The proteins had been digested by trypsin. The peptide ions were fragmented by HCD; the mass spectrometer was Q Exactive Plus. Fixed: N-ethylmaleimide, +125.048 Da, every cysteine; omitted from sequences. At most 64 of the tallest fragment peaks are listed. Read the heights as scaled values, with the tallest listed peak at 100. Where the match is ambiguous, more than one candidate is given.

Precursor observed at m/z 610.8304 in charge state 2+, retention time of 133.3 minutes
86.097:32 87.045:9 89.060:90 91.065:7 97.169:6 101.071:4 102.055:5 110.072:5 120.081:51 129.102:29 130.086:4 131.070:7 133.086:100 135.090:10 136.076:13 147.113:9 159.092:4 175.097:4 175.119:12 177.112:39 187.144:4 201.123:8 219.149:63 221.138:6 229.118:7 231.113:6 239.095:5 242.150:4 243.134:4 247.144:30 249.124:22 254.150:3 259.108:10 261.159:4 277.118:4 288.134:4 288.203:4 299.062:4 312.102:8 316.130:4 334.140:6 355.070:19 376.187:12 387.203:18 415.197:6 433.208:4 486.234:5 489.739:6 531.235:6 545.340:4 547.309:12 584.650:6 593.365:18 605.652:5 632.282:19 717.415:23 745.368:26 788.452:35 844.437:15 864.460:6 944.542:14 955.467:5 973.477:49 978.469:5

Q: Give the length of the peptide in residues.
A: The peptide is 12 residues long.

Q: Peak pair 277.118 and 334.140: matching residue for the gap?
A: Spacing 57.022 -> glycine (G), residue mass 57.021.

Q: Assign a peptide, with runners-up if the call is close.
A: EFGVAGIGTIEK
Probability correct: 0.99
Other contenders: n/a

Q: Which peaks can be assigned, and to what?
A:
120.081	Imm-F
788.452	y8
86.097	Imm-L/I
129.102	y1-H2O
717.415	y7
249.124	a2
944.542	y10
547.309	y5
259.108	b2-H2O
147.113	y1
334.140	b3
415.197	b4-H2O
486.234	b5-H2O
102.055	a1
130.086	y1-NH3
316.130	b3-H2O
242.150	internal AGI
433.208	b4
277.118	b2